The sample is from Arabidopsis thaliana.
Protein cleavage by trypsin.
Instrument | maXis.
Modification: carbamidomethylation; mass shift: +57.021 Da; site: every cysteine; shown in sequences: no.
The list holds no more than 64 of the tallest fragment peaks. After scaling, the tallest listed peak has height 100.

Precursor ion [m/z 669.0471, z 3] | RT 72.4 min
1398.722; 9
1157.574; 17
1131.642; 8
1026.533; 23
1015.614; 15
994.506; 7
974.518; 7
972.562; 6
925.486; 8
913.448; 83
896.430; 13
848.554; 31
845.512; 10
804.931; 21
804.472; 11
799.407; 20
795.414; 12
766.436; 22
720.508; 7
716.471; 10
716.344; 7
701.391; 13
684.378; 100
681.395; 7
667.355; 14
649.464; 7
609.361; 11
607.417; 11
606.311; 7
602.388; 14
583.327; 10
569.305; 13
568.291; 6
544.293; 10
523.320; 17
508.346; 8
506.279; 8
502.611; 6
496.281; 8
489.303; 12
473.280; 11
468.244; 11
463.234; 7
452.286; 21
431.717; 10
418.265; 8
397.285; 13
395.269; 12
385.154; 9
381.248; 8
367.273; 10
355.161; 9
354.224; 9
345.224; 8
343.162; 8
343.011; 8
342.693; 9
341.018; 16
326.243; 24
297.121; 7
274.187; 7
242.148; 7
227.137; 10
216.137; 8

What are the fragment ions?
274.187 -> y2, 345.224 -> y3, 473.280 -> y4, 684.378 -> y6, 342.693 -> y6²⁺, 799.407 -> y7, 913.448 -> y8, 1026.533 -> y9, 1157.574 -> y10, 1398.722 -> y12, 804.931 -> y14²⁺, 326.243 -> b3, 397.285 -> b4, 607.417 -> b6, 720.508 -> b7, 848.554 -> b8, 667.355 -> y6-NH3, 896.430 -> y8-NH3, 242.148 -> int(LQ), 343.162 -> int(LND), 452.286 -> int(PILQ), 583.327 -> int(PILQM)

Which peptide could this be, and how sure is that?
VILAPILQMLNDPNQAVR - 99%

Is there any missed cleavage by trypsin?
No site was missed.

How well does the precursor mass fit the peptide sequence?
The calculated value is m/z 669.0469, and the resulting error is +0.2 ppm.

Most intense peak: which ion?
mz=684.378; ion=y6; description=the last 6 residues (PNQAVR), charge 1+